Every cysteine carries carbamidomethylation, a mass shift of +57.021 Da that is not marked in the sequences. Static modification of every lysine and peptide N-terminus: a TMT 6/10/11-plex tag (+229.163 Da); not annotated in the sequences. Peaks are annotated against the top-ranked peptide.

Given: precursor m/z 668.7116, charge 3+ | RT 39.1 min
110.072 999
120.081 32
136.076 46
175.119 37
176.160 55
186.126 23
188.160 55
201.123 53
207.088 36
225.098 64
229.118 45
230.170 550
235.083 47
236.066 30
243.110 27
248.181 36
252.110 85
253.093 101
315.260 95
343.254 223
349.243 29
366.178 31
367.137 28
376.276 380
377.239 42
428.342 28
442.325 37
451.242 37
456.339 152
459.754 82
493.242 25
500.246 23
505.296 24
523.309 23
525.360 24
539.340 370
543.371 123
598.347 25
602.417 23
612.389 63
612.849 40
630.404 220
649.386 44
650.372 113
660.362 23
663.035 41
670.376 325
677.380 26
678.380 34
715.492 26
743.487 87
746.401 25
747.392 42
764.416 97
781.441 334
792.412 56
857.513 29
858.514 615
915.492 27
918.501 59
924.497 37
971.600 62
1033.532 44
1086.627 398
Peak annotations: {"376.276": "y1 +K", "539.340": "y2 +Y", "781.441": "y4 +NQ", "918.501": "y5 +H", "459.754": "y5 2+", "1033.532": "y6 +D", "343.254": "b1 +L", "456.339": "b2 +L", "543.371": "b3 +S", "630.404": "b4 +S", "743.487": "b5 +L", "858.514": "b6 +D", "971.600": "b7 +I", "1086.627": "b8 +D", "649.386": "y3-H2O", "650.372": "y3-NH3", "764.416": "y4-NH3", "451.242": "y5-NH3 2+", "525.360": "b3-H2O", "612.389": "b4-H2O", "660.362": "b10-H2O 2+", "315.260": "a1", "428.342": "a2", "715.492": "a5", "663.035": "precursor-NH3 3+", "201.123": "internal-LS", "225.098": "internal-DH-CO", "229.118": "internal-LD", "243.110": "internal-NQ", "252.110": "internal-HN", "253.093": "internal-DH", "366.178": "internal-IDH", "367.137": "internal-DHN", "110.072": "H immonium", "136.076": "Y immonium", "230.170": "whole tag"}
Likeliest peptide: LLSSLDIDHNQYK
Match confidence: almost certain
PTMs: only the fixed ones | Chemical formula: C84[13C]8H148N20[15N]2O27 | Calculated monoisotopic mass: 2003.1093 Da | Mass error: +1.8 ppm | Matched intensity: 82% | Bonds covered: 11 of 12 | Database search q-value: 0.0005 | Residues the ladder does not order: N10-Q11

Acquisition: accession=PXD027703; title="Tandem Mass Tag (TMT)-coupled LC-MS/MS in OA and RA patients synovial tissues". The sample comes from Homo sapiens. Sample details: run type: fraction series; material: synovial tissue; mixed groups: rheumatoid arthritis pools and osteoarthritis pools; extract: high pH reversed-phase peptide fraction. The sample was digested using trypsin. Peptides were fragmented with HCD and the spectra were recorded on Q Exactive.